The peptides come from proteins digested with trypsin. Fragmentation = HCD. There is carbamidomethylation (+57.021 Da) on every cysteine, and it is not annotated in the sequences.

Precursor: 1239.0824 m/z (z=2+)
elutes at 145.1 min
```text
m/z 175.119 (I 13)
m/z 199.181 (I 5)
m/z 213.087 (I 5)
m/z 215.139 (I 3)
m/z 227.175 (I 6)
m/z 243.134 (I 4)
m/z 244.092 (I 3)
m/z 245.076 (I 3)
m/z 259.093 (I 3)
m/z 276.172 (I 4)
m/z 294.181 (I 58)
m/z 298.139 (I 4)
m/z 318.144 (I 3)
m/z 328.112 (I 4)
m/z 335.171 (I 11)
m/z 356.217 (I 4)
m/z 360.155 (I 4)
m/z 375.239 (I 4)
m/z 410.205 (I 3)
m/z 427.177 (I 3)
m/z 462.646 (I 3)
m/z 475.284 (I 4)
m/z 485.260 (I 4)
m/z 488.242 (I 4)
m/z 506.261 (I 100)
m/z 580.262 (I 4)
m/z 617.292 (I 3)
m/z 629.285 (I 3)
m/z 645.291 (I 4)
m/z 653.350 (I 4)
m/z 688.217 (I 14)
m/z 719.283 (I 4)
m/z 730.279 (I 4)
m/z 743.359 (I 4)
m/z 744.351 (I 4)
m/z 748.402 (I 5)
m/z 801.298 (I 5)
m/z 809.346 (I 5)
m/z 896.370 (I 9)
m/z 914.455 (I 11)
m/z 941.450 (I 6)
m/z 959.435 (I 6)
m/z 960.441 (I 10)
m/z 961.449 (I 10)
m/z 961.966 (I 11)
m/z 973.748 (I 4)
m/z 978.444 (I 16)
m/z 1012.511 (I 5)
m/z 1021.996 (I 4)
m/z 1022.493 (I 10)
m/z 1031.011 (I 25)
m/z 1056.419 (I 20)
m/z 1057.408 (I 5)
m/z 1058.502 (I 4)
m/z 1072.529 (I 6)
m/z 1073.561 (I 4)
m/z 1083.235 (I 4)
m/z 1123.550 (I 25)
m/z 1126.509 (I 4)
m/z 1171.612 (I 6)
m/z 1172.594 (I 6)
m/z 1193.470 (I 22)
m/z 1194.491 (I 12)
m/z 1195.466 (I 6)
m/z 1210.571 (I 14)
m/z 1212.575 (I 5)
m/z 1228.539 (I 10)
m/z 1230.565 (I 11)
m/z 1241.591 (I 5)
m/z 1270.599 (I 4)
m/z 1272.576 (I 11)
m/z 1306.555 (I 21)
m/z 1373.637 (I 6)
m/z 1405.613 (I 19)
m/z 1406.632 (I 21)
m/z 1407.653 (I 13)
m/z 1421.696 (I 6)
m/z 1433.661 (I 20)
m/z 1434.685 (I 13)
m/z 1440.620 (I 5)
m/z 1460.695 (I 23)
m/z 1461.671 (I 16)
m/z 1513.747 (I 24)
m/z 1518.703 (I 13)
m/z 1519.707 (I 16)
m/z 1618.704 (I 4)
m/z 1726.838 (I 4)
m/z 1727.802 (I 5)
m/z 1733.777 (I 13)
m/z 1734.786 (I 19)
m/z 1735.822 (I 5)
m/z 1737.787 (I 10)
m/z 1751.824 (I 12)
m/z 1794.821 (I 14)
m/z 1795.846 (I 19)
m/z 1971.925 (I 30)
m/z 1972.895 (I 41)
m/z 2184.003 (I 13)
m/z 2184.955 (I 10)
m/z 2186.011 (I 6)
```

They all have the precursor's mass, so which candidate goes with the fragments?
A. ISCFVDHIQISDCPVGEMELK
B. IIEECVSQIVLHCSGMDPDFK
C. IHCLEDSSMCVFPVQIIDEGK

Choice B (IIEECVSQIVLHCSGMDPDFK). b and y ion matches: 0 for A, 20 for B and 0 for C.

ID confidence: 0.99
Marked peaks:
506.261: y4
294.181: y2
1971.925: b17
1193.470: y10
1306.555: y11
1056.419: y9
1734.786: y15 M+1
1405.613: y12
1519.707: y13 M+1
1518.703: y13
2184.003: b19
1733.777: y15
1230.565: precursor-NH3^2
896.370: y8
1072.529: b9
1171.612: b10
959.435: b8
227.175: b2
941.450: b8-H2O
809.346: y7
199.181: a2
744.351: b6
645.291: b5
485.260: b4
276.172: y2-H2O
356.217: b3
488.242: y4-H2O
360.155: int(PDF)
328.112: int(DPD)
617.292: a5